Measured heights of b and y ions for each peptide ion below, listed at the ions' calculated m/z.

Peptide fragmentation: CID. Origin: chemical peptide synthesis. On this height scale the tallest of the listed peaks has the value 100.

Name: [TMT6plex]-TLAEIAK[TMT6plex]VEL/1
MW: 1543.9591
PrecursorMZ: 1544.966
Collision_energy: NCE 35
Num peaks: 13
515.339 3 b3
644.382 13 b4
717.471 8 y4
757.466 13 b5
788.508 9 y5
828.503 16 b6
901.592 8 y6
1030.635 5 y7
1101.672 5 y8
1185.761 100 b7
1214.756 6 y9
1284.829 89 b8
1413.872 74 b9

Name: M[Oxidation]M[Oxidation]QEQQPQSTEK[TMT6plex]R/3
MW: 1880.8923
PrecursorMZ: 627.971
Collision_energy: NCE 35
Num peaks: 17
266.692 4 y2++
295.078 7 b2
381.737 4 y4++
423.137 3 b3
425.253 11 y5++
489.283 2 y6++
532.377 1 y2
537.809 100 y7++
552.179 7 b4
601.838 31 y8++
665.867 30 y9++
680.238 4 b5
730.389 42 y10++
794.418 53 y11++
808.296 8 b6
854.398 1 b12++
867.936 3 y12++

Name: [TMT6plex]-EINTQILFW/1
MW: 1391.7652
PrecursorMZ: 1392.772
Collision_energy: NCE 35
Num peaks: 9
472.297 2 b2
586.340 4 b3
687.387 7 b4
807.440 1 y6
815.446 29 b5
928.530 57 b6
1034.567 1 y8
1041.614 80 b7
1188.683 100 b8

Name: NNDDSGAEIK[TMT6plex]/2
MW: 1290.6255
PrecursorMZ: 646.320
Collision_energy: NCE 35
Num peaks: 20
229.093 6 b2
344.120 6 b3
376.276 100 y1
417.250 2 y6++
459.147 13 b4
474.764 3 y7++
489.360 62 y2
532.277 4 y8++
546.179 14 b5
589.299 7 y9++
603.201 23 b6
618.402 59 y3
674.238 15 b7
689.440 16 y4
746.461 30 y5
803.280 22 b8
833.493 23 y6
916.364 34 b9
948.520 20 y7
1063.547 13 y8

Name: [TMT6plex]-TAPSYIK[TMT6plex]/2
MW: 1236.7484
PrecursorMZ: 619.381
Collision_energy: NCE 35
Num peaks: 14
331.218 31 b1
376.276 27 y1
402.255 44 b2
418.758 2 y5++
454.276 3 y6++
489.360 13 y2
499.308 2 b3
586.340 9 b4
652.423 8 y3
739.455 7 y4
749.403 15 b5
836.508 100 y5
862.487 15 b6
907.545 29 y6

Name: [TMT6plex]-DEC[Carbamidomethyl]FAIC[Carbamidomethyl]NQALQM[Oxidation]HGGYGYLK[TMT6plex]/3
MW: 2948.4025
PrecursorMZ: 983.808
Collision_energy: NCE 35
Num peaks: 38
345.197 17 b1
376.276 35 y1
474.240 13 b2
489.360 17 y2
562.309 30 y8++
634.270 9 b3
635.826 9 y9++
652.423 13 y3
699.856 4 y10++
709.445 43 y4
756.398 17 y11++
781.339 22 b4
791.916 13 y12++
852.376 43 b5
855.945 9 y13++
872.508 26 y5
912.967 9 y14++
929.529 57 y6
965.460 100 b6
986.551 26 y7
1010.947 13 b15++
1039.458 13 b16++
1049.524 9 y16++
1085.043 4 y17++
1120.990 13 b17++
1123.610 48 y8
1125.491 17 b7
1149.501 9 b18++
1231.032 9 b19++
1239.534 17 b8
1270.645 17 y9
1287.574 22 b20++
1303.114 13 y20++
1367.592 17 b9
1398.704 13 y10
1438.629 22 b10
1551.713 17 b11
1679.772 13 b12

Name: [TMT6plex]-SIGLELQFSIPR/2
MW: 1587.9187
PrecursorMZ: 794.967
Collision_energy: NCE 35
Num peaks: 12
272.172 16 y2
317.202 35 b1
385.256 8 y3
430.286 27 b2
472.288 14 y4
487.308 29 b3
551.816 5 y9++
600.392 32 b4
619.356 20 y5
636.869 8 y11++
729.434 100 b5
747.415 24 y6

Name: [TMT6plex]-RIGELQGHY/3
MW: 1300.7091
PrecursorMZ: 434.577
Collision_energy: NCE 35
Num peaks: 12
182.081 12 y1
319.140 4 y2
343.213 10 b4++
376.162 6 y3
386.271 4 b1
399.755 8 b5++
402.188 4 y7++
463.785 17 b6++
492.295 100 b7++
504.220 19 y4
560.825 79 b8++
617.304 2 y5

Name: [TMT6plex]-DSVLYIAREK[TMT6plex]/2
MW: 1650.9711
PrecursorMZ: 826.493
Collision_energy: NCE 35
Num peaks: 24
345.197 6 b1
376.276 9 y1
432.229 7 b2
504.806 2 y6++
505.318 4 y2
531.298 8 b3
561.348 3 y7++
574.337 3 b8++
610.882 2 y8++
638.859 6 b9++
644.382 14 b4
654.398 100 y9++
661.419 3 y3
732.457 6 y4
807.445 7 b5
845.541 6 y5
920.529 5 b6
991.566 4 b7
1008.604 11 y6
1121.688 9 y7
1147.667 3 b8
1220.756 3 y8
1276.710 7 b9
1307.788 10 y9

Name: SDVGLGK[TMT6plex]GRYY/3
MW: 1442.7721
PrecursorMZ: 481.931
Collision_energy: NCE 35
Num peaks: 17
182.081 2 y1
203.066 5 b2
302.135 6 b3
345.145 3 y2
359.156 3 b4
443.763 15 b7++
458.266 6 y5++
472.240 15 b5
486.777 12 y6++
529.262 1 b6
543.319 18 y7++
550.325 6 b9++
558.267 9 y4
571.830 100 y8++
621.364 26 y9++
631.856 8 b10++
678.877 2 y10++